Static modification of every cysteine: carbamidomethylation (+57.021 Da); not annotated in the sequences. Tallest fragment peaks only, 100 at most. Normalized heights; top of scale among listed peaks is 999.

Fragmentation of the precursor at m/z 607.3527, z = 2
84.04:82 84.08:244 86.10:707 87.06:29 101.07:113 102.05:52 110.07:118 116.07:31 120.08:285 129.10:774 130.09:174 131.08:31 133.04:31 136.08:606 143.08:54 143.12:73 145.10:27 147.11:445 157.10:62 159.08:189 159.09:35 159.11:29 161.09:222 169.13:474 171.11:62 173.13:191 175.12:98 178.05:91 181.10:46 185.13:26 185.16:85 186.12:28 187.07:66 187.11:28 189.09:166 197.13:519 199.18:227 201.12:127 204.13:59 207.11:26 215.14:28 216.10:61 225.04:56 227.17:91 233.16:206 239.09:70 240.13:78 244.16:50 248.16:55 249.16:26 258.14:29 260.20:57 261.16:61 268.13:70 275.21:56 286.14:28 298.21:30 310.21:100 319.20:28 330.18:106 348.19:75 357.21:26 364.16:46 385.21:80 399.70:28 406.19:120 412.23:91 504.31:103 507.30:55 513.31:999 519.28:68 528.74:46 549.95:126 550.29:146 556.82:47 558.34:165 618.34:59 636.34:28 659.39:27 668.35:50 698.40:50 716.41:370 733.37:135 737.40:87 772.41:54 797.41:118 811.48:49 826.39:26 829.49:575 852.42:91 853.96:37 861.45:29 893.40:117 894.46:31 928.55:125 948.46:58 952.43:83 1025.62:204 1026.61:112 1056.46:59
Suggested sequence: TSPVIGTPWKK
Chance of being right: 0.99
Modifications: none
Chemical formula: C57H92N14O15
Mass error: +3.4 ppm
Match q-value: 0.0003
Precursor neutral mass: 1212.691 Da
Order taken from the database: P8-W9
Fragment annotation:
84.08 → imm(K-NH3)
86.10 → imm(L/I)
129.10 → y1-H2O
130.09 → y1-NH3
147.11 → y1
159.09 → imm(W)
161.09 → a2
189.09 → b2
258.14 → a3
268.13 → b3-H2O
275.21 → y2
286.14 → b3
310.21 → PVI internal
385.21 → b4
412.23 → PWK internal
504.31 → y9-H2O++
513.31 → y9++
556.82 → y10++
558.34 → y4
659.39 → y5
698.40 → y6-H2O
716.41 → y6
811.48 → y7-H2O
829.49 → y7
928.55 → y8
1025.62 → y9

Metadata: Peptides were produced with trypsin as the protease.